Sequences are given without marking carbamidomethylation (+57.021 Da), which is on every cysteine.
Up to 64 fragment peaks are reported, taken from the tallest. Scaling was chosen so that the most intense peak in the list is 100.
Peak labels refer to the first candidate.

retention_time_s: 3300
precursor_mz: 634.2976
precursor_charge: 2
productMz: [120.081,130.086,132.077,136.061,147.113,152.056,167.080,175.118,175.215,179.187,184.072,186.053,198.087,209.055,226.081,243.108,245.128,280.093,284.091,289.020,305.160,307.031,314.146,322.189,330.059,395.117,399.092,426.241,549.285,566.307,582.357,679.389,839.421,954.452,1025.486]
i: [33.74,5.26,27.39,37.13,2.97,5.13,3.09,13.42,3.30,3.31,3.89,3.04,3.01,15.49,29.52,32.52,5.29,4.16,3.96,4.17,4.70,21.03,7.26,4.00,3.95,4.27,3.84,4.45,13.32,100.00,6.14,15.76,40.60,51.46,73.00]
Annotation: 175.118 -> y1; 322.189 -> y2; 566.307 -> y4; 679.389 -> y5; 839.421 -> y6; 954.452 -> y7; 1025.486 -> y8; 243.108 -> b2; 314.146 -> b3; 305.160 -> y2-NH3; 549.285 -> y4-NH3; 226.081 -> b2-NH3; 245.128 -> internal PF; 120.081 -> Imm-F
Peptide candidates:
1) NQADCIPFFR, probability 0.99
Modified residues: only the fixed ones
Monoisotopic mass: 1266.5815 Da
Explained intensity: 72%
Stretches of unproven order: N1-Q2, P7-F8

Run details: Species of origin: Homo sapiens. Recorded for this sample: material: cancer cell line. Proteins were cut into peptides with trypsin. MS used: Q Exactive Plus.